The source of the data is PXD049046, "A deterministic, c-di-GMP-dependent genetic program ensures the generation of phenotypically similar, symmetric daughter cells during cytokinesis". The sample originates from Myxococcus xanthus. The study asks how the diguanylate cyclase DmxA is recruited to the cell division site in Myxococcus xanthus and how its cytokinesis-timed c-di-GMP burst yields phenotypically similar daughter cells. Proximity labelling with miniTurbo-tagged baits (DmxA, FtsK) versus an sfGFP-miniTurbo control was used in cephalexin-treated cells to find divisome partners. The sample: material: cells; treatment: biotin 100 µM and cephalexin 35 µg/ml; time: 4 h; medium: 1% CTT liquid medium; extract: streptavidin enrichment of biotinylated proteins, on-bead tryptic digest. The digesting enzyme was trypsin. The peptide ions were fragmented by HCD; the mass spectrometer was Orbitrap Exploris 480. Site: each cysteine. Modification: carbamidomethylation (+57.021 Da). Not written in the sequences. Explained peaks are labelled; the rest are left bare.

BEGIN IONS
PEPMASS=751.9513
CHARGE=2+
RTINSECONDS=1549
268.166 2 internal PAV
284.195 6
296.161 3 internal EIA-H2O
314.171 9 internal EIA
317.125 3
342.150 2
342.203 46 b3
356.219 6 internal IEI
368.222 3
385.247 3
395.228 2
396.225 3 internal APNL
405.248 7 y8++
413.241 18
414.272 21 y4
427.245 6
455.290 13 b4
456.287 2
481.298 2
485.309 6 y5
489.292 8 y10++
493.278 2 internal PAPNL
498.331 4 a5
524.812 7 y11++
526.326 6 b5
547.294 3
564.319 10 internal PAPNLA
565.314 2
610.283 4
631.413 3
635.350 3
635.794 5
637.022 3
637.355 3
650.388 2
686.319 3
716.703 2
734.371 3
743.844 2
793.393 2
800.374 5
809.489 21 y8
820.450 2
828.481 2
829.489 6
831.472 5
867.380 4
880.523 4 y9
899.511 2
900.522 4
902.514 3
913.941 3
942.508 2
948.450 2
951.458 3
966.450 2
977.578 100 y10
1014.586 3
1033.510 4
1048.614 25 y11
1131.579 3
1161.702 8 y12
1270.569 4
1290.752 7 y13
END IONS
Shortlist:
  VIEIAPAPNLAPAVK [99%]
Modifications: none; Molecular formula: C70H119N17O19; Monoisotopic mass: 1501.8868 Da; Share of listed intensity explained: 69%; Backbone bonds with an ion: 8 of 14; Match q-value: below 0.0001